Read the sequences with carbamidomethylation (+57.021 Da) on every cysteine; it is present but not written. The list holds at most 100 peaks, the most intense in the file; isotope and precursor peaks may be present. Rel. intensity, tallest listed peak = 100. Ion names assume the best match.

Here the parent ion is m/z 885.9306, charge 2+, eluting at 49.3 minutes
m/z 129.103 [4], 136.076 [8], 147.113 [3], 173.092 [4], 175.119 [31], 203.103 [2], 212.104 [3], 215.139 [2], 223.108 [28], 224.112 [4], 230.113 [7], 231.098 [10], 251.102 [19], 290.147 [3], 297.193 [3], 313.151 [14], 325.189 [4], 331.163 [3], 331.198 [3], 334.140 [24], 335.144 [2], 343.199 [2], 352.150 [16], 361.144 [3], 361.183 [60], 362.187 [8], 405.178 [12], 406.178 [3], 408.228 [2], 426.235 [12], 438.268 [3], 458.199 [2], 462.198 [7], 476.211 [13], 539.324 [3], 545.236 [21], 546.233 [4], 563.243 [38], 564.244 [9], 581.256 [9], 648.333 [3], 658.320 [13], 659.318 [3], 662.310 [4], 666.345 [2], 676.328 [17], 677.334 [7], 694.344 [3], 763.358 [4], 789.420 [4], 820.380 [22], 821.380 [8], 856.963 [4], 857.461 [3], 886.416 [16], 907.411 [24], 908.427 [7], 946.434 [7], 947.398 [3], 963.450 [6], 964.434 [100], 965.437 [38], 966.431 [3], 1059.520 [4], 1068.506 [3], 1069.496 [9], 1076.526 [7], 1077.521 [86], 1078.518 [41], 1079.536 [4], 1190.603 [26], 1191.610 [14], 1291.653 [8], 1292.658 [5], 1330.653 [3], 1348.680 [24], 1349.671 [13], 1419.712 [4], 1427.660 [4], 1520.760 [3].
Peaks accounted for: 175.119 is y1 +R, 290.147 is y2 +D, 361.183 is y3 +A, 476.211 is y4 +N(+0.98), 563.243 is y5 +S, 662.310 is y6 +V, 763.358 is y7 +T, 820.380 is y8 +G, 907.411 is y9 +S, 964.434 is y10 +G, 1077.521 is y11 +L, 1190.603 is y12 +I, 1291.653 is y13 +T, 1348.680 is y14 +G, 1419.712 is y15 +A, 1520.760 is y16 +T, 251.102 is b2 +SY, 352.150 is b3 +T, 581.256 is b6 +AGT, 694.344 is b7 +I, 458.199 is y4-H2O, 545.236 is y5-H2O, 946.434 is y10-H2O, 947.398 is y10-NH3, 1059.520 is y11-H2O, 1330.653 is y14-H2O, 334.140 is b3-H2O, 405.178 is b4-H2O, 462.198 is b5-H2O, 676.328 is b7-H2O, 789.420 is b8-H2O, 223.108 is a2, 666.345 is a7, 173.092 is int TA, 212.104 is int TAG-H2O, 215.139 is int TI, 230.113 is int TAG, 331.163 is int TAGT, 343.199 is int AGTI, 136.076 is Imm-Y, 224.112 is a2 13C, 335.144 is b3-H2O 13C, 362.187 is y3 13C, 406.178 is b4-H2O 13C, 564.244 is y5 13C, 677.334 is b7-H2O 13C, 821.380 is y8 13C, 965.437 is y10 13C, 1078.518 is y11 13C, 1191.610 is y12 13C, 1292.658 is y13 13C
Matches:
#1 SYTAGTILGSGTVSN(+0.98)ADR (confidence 99%)
Mods: deamidation on N15
Molecular formula: C73H119N21O30
Intensity explained: 83%
Bonds covered: 16 of 17
Protein match: Fumarylacetoacetate hydrolase (MXAN_6349, Q1CYQ0)
Precursor neutral mass: 1769.847 Da
Stretches of unproven order: S1-Y2

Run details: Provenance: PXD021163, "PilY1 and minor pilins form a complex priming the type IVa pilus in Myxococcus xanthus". The sample under study is from Myxococcus xanthus DK 1622. The sample: strain: DK1622 derivative. Peptides were produced with trypsin as the protease. Instrument | Q Exactive.